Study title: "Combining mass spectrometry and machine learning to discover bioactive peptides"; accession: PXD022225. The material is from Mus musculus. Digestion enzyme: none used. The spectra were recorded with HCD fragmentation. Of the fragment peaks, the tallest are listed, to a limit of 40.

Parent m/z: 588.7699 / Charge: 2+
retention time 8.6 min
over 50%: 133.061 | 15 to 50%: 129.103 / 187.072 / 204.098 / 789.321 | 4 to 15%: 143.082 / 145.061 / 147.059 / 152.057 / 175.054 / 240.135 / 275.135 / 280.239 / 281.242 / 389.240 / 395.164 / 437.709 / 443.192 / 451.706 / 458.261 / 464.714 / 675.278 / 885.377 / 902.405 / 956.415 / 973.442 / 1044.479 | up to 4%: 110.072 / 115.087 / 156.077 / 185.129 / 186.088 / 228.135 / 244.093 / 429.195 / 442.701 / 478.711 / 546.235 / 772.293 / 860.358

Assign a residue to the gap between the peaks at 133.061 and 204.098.
Here the gap is 71.037, a match for alanine (A) with its residue mass of 71.037.

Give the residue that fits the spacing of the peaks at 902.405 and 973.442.
Here the gap is 71.037, a match for alanine (A) with its residue mass of 71.037.

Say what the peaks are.
115.09 (internal-AA-CO) | 133.06 (y1) | 143.08 (internal-AA) | 147.06 (a2) | 175.05 (b2) | 185.13 (internal-LA) | 186.09 (y2-H2O) | 187.07 (y2-NH3) | 204.10 (y2) | 228.14 (internal-NL) | 244.09 (internal-NE) | 275.14 (y3) | 395.16 (b7²⁺) | 442.70 (b8-H2O²⁺) | 443.19 (b8-NH3²⁺) | 451.71 (b8²⁺) | 478.71 (b9-NH3²⁺) | 546.24 (b5) | 675.28 (b6) | 772.29 (b7-NH3) | 789.32 (b7) | 885.38 (b8-NH3) | 902.41 (b8) | 956.42 (b9-NH3) | 973.44 (b9) | 1044.48 (b10)

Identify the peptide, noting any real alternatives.
ACEKNENLAAN [99%]

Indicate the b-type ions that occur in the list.
b2, b5, b6, b7, b8, b9 and b10.

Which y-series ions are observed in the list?
y1, y2 and y3.

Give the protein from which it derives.
UV excision repair protein RAD23 homolog A (Rad23a, P54726), residues 343 to 353 (shared; other genes: 1).